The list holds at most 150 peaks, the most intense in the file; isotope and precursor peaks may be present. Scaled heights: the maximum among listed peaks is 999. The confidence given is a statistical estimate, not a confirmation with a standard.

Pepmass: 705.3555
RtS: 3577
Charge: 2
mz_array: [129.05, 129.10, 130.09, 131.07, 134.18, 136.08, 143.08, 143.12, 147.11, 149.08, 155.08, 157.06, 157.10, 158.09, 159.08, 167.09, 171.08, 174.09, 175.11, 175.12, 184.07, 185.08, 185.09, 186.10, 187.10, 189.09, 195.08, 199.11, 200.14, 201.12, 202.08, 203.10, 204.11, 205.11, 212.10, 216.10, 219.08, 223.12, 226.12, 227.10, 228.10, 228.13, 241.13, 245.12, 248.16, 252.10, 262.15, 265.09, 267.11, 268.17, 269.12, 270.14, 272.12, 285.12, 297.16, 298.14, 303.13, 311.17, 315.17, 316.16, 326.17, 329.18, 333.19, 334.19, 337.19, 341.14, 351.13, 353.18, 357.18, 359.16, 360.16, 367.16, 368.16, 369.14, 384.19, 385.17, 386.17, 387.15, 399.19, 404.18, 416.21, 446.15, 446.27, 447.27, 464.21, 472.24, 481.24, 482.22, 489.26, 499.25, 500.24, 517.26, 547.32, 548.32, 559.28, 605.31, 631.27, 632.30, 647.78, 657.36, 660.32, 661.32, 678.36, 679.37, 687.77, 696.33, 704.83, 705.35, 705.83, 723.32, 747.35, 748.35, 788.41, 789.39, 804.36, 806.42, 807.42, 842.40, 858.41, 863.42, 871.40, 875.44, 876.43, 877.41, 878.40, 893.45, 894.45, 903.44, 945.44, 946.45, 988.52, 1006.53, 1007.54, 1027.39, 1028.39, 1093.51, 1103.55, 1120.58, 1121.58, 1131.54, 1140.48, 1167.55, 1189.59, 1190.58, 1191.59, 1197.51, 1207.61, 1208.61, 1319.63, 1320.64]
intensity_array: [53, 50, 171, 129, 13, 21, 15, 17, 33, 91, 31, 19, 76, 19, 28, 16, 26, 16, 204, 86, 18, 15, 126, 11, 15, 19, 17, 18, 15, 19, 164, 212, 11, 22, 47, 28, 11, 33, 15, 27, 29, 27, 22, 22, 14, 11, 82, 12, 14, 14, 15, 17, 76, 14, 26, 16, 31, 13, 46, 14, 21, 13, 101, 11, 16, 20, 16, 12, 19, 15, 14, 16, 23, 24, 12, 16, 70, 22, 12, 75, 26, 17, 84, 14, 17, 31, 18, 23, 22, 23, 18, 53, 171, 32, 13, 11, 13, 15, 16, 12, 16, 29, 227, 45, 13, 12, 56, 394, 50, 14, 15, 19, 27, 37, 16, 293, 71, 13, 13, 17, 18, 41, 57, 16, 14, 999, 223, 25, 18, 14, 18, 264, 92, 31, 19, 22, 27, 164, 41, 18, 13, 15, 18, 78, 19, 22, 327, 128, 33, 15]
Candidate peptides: {"TTSNLSQMTLASR": "99%"}
Precursor error: -1.1 ppm; Share of listed intensity explained: 73%; Backbone bonds with an ion: 11 of 12; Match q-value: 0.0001; Protein: Transmembrane protein (Mp_6g14800, A0AAF6BS42); Location: 376-388; Species: Marchantia polymorpha; Measured neutral mass: 1408.696 Da; Stretches of unproven order: none
Identified fragments:
ion	m/z
y8	893.45
p++	705.35
y11	1207.61
y7	806.42
y9	1006.53
y6	678.36
y8 13C	894.45
b2	203.10
a2	175.11
y5	547.32
int(SN)	202.08
y10	1120.58
y11 13C	1208.61
b2-H2O	185.09
y3	333.19
y9 13C	1007.54
y1	175.12
y4	446.27
y2	262.15
y11-NH3	1190.58
b3-H2O	272.12
b4	404.18
y7 13C	807.42
b4-H2O	386.17
y8-NH3	876.43
b5	517.26
int(SNL)	315.17
y6 13C	679.37
y8-H2O	875.44
y10 13C	1121.58
y7-NH3	789.39
y5 13C	548.32
int(TSN)	303.13
int(SQ)	216.10
int(AS)	159.08
y7-H2O	788.41
y10-NH3	1103.55
int(NL)	228.13
int(TSNL)	416.21
int(TS-H2O)	171.08
int(SNL-H2O)	297.16
b5-H2O	499.25
a5	489.26
y2-NH3	245.12
b4-NH3	387.15
y1-NH3	158.09
int(LS)	201.12
int(TS)	189.09
y11-NH3 13C	1191.59
y9-H2O	988.52
int(SN-H2O)	184.07
b11-NH3	1131.54
b5-NH3	500.24
y11-H2O	1189.59
int(SN-CO)	174.09
int(NL-CO)	200.14
y3-NH3	316.16
y4 13C	447.27
int(TSN-H2O)	285.12
int(LSQ)	329.18
int(LSQ-H2O)	311.17
b2-H2O 13C	186.10
b2 13C	204.11
y3 13C	334.19

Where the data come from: Species sampled: Marchantia polymorpha. The digesting enzyme was trypsin. Instrument: Orbitrap Exploris 480, HCD.